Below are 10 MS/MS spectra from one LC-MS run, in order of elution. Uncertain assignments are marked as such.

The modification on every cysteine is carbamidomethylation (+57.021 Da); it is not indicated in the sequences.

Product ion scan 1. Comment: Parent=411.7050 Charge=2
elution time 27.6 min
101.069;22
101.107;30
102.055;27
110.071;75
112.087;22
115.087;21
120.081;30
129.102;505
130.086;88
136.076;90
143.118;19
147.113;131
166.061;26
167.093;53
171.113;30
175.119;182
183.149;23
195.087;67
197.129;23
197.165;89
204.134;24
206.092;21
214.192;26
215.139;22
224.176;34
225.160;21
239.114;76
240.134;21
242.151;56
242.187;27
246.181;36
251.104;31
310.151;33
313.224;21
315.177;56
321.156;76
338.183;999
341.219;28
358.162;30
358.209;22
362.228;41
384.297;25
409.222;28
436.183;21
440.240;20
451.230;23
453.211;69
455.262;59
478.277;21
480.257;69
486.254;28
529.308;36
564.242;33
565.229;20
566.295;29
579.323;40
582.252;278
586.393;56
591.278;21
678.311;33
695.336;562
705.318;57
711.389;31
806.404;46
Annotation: -
Shortlist: none found

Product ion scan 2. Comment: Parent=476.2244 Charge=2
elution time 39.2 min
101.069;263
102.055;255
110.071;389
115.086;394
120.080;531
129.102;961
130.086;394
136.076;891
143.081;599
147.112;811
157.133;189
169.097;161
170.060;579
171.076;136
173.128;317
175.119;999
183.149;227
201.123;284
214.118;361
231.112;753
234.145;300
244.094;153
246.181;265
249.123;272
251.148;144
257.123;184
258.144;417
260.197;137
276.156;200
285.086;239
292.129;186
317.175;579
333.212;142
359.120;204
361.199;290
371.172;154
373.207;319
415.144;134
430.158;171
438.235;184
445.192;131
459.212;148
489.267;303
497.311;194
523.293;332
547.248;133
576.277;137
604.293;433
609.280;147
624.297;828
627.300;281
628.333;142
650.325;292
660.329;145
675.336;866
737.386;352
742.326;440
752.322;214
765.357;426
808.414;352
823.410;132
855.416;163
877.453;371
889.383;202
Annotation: imm E = 102.06 | y1-H2O = 129.10 | y1-NH3 = 130.09 | y1 = 147.11 | y2 = 234.15 | y3 = 333.21 | y6 = 650.33 | y7 = 765.36
Shortlist:
1) WDSTEVSK, probability 90%
Matched intensity: 17%
Likely co-fragmented peptide: AAALGEYQK (2+), giving b2 = 143.08 | b3 = 214.12 | y3 = 438.24 | y5 = 624.30 | y6 = 737.39 | y7 = 808.41

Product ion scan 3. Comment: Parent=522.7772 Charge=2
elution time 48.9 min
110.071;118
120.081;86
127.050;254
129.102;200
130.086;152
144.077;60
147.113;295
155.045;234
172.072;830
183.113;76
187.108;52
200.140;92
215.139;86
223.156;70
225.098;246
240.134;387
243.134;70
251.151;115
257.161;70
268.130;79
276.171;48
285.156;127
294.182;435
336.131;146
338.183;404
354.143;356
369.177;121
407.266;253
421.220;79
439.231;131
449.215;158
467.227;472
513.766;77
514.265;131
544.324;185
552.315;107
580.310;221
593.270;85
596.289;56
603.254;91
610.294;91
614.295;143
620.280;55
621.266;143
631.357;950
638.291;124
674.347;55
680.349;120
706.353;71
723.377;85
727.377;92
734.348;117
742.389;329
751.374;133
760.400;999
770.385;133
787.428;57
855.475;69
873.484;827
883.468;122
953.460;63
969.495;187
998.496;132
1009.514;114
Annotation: -
Shortlist: no reliable match

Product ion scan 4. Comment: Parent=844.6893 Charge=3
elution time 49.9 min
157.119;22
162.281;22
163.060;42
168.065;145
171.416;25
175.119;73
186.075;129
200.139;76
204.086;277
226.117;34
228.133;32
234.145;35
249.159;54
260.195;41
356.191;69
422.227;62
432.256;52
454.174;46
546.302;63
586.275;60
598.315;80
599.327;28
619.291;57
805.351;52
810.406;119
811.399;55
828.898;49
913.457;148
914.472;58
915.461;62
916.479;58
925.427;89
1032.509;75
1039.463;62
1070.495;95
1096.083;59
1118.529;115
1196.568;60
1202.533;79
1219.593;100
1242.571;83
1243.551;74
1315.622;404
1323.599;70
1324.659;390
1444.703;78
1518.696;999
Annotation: -
Shortlist: unassigned

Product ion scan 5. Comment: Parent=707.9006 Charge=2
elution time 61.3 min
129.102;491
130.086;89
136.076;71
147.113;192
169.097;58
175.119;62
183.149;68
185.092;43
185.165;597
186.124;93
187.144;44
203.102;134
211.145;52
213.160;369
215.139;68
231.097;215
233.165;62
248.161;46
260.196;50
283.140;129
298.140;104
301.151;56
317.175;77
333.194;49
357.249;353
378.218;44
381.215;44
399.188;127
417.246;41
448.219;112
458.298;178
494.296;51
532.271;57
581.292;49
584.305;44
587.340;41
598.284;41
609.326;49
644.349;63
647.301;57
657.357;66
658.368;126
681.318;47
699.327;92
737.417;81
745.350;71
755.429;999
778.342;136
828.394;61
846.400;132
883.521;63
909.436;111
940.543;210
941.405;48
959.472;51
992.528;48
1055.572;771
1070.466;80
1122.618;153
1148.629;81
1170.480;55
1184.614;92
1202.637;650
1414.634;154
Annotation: -
Shortlist: none found

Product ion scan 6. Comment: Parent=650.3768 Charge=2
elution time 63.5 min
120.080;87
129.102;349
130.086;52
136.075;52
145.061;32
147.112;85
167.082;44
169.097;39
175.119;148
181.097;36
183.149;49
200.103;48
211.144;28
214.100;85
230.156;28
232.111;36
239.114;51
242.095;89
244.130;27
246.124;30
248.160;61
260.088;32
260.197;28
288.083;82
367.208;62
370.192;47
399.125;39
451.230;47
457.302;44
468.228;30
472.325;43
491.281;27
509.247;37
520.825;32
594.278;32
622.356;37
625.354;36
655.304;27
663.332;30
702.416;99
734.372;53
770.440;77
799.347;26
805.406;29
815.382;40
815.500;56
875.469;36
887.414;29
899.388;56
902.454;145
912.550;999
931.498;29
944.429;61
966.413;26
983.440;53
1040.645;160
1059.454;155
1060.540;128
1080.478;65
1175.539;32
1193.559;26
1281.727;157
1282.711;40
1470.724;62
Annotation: y1 = 175.12 | a2 = 232.11 | b2-H2O = 242.10 | b3-H2O = 370.19 | b4-NH3 = 468.23 | y4 = 472.33 | y9^2 = 520.83 | internal PLTEAL = 625.35 | y6 = 702.42 | y7 = 815.50 | y8 = 912.55 | y9 = 1040.65
Shortlist:
1) QMKPLTEALIR, probability 98%
Matched intensity: 37%

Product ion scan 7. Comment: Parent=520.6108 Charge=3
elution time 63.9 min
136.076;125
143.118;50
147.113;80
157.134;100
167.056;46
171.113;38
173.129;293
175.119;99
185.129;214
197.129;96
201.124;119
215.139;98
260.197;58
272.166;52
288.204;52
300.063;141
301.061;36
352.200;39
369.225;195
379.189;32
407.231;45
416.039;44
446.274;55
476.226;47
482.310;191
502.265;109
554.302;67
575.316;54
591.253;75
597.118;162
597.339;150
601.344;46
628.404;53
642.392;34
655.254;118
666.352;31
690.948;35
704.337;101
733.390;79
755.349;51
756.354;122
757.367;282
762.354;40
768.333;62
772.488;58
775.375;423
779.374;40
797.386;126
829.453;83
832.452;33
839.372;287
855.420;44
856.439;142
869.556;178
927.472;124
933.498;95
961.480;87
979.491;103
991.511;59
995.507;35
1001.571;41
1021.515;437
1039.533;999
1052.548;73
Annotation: imm Y = 136.08 | y1 = 175.12 | y2 = 288.20 | y4 = 446.27 | y5 = 575.32 | y8 = 832.45 | y9 = 933.50 | y10-H2O = 1052.55
Shortlist:
1) GGYVLHTGSLEGTLR, probability 80%

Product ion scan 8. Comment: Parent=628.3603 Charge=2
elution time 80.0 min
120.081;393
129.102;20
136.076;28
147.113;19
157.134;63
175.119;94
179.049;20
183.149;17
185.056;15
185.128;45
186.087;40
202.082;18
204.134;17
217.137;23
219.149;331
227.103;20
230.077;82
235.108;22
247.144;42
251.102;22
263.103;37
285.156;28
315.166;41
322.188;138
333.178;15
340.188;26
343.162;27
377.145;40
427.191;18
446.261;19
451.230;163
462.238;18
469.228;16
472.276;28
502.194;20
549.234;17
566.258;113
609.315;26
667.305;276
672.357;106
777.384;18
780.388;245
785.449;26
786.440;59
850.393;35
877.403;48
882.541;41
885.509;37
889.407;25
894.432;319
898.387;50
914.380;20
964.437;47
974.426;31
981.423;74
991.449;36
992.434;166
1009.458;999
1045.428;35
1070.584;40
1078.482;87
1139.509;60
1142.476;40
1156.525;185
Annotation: -
Shortlist: unassigned
Several fragments fit a peptide of similar m/z: VFDNLTDEFR (2+), giving y1 = 175.12 | b2 = 247.14 | y2 = 322.19 | y3 = 451.23 | y4 = 566.26 | y5 = 667.31 | y6 = 780.39 | y7 = 894.43 | y8 = 1009.46 | y9 = 1156.53

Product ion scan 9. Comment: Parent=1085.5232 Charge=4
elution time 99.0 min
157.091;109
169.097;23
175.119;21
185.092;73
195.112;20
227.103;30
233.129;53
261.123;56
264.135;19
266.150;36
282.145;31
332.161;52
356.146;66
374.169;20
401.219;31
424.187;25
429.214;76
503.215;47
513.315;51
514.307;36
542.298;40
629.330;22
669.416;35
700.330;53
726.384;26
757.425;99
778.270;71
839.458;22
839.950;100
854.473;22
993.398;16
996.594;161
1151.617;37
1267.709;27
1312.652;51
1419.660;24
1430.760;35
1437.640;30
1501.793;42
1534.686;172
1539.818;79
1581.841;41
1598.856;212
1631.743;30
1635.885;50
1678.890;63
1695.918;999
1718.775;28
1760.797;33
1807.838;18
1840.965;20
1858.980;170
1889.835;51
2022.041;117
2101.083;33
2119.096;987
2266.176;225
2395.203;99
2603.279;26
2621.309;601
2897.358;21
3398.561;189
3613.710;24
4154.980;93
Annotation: -
Shortlist: unidentified

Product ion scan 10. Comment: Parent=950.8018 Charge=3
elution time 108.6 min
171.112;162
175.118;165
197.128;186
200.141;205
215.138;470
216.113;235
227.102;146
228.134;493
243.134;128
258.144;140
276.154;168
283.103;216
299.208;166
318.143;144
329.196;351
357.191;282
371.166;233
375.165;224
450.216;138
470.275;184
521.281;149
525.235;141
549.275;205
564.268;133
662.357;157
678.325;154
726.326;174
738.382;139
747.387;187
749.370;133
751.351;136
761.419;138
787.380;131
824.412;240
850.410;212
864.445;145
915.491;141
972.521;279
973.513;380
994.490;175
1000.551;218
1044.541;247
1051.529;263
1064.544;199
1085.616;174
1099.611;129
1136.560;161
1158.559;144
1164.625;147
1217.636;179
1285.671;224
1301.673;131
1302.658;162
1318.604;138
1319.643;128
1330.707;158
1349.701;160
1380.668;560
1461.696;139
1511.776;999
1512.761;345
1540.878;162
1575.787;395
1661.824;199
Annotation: a2 = 215.14 | b2 = 243.13 | y2-H2O = 258.14 | y2 = 276.15 | b5-NH3 = 525.24 | y7 = 824.41 | y9 = 1051.53 | y10 = 1164.63 | y11 = 1301.67 | y12 = 1461.70 | y14 = 1661.82
Shortlist:
1) EIGQNLSNFWSLCHLNLSSNFIEK, probability 90%
Matched intensity: 16%

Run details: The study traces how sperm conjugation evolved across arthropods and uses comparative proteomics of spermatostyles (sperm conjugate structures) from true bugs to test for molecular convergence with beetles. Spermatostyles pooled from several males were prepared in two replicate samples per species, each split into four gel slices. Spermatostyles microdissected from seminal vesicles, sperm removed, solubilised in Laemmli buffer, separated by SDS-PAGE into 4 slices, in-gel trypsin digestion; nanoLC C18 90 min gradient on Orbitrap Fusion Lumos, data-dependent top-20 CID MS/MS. The sample: organism: Cuerna striata; material: spermatostyles (pooled from several males); extract: SDS-PAGE gel slice, in-gel tryptic digest; fraction: gel slice 2. Protease used: trypsin. Run on Orbitrap Fusion Lumos.